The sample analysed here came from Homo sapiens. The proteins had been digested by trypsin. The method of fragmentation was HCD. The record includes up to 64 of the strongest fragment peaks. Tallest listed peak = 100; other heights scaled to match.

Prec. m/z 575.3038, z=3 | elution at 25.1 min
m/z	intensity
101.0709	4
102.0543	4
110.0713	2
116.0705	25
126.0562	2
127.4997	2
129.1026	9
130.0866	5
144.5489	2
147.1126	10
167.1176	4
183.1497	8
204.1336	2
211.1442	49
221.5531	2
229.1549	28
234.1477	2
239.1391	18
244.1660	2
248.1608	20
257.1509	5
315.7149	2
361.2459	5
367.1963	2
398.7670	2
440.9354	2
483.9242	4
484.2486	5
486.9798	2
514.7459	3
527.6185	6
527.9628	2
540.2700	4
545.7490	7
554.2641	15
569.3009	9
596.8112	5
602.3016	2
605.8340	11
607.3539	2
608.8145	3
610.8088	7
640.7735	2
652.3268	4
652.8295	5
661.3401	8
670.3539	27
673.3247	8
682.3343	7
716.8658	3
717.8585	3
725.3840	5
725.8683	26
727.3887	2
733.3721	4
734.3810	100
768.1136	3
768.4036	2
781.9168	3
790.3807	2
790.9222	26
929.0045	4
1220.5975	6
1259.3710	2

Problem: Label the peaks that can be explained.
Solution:
| m/z | ion |
|---|---|
| 734.3810 | y12^2 |
| 229.1549 | a2 |
| 670.3539 | y11^2 |
| 725.8683 | y12-NH3^2 |
| 790.9222 | y13^2 |
| 116.0705 | a1 |
| 248.1608 | y2 |
| 239.1391 | b2-H2O |
| 605.8340 | y10^2 |
| 147.1126 | y1 |
| 569.3009 | prec-H2O^3 |
| 129.1026 | y1-H2O |
| 673.3247 | b11-H2O^2 |
| 661.3401 | y11-H2O^2 |
| 682.3343 | b11^2 |
| 527.6185 | y13^3 |
| 257.1509 | b2 |
| 725.3840 | y12-H2O^2 |
| 130.0866 | y1-NH3 |
| 361.2459 | y3 |
| 101.0709 | immonium Q |
| 102.0543 | immonium E |
| 733.3721 | y6 |
| 608.8145 | b10-H2O^2 |
| 781.9168 | y13-H2O^2 |
| 110.0713 | immonium H |
| 367.1963 | y6^2 |

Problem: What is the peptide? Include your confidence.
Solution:
1. (ac)-TLQELRAHENEITK [0.99]